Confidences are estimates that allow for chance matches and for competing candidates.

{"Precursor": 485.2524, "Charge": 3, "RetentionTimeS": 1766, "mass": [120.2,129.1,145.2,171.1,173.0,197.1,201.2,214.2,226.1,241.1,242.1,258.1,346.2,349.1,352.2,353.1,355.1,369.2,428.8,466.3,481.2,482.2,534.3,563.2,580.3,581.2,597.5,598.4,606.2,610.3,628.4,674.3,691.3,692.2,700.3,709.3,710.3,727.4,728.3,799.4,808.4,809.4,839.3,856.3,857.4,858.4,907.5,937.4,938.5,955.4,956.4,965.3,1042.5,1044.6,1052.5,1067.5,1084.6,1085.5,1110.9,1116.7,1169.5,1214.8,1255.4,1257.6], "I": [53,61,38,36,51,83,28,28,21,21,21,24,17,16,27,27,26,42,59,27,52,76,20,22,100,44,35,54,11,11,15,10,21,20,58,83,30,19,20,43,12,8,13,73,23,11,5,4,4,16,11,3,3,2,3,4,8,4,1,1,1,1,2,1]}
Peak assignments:
| m/z | ion |
|---|---|
| 466.3 | y3 +YRK |
| 580.3 | y4 +N |
| 709.3 | y5 +E |
| 355.1 | y5²⁺ |
| 856.3 | y6 +F |
| 428.8 | y6²⁺ |
| 955.4 | y7 +V |
| 1084.6 | y8 +E |
| 129.1 | y1-H2O |
| 563.2 | y4-NH3 |
| 691.3 | y5-H2O |
| 346.2 | y5-H2O²⁺ |
| 937.4 | y7-H2O |
| 938.5 | y7-NH3 |
| 1067.5 | y8-NH3 |
| 352.2 | b3-H2O |
| 481.2 | b4-H2O |
| 727.4 | b6-H2O |
| 728.3 | b6-NH3 |
| 214.2 | a2 |
| 120.2 | F immonium |
| 581.2 | y4 M+1 |
| 710.3 | y5 M+1 |
| 857.4 | y6 M+1 |
| 956.4 | y7 M+1 |
| 1085.5 | y8 M+1 |
Likeliest peptide: QLQEVFENYRK
Chance of being right: 0.99
Other possibilities: none in contention
PTMs: none | Elemental formula: C65H100N18O20 | Calculated mass: 1452.7361 Da | Share of listed intensity explained: 50% | Backbone bonds with an ion: 6 of 10 | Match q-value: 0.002

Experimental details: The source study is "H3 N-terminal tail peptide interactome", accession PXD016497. The sample was prepared from Xenopus laevis. Streptavidin beads carrying biotinylated H3.3 tail peptides incubated with interphase or mitotic egg extracts, washed, on-bead trypsin/LysC digestion, C18 StageTip desalting; RSLCnano nanoLC coupled to an Orbitrap Fusion Tribrid; Sequest HF search (Proteome Discoverer). Recorded for this sample: material: egg extract; extract: biotinylated H3.3 N-terminal tail peptide pull-down, streptavidin beads. Protease for the digest: trypsin. Fragmentation was carried out by HCD. Low-resolution MS/MS; allow 0.5 m/z on fragment masses.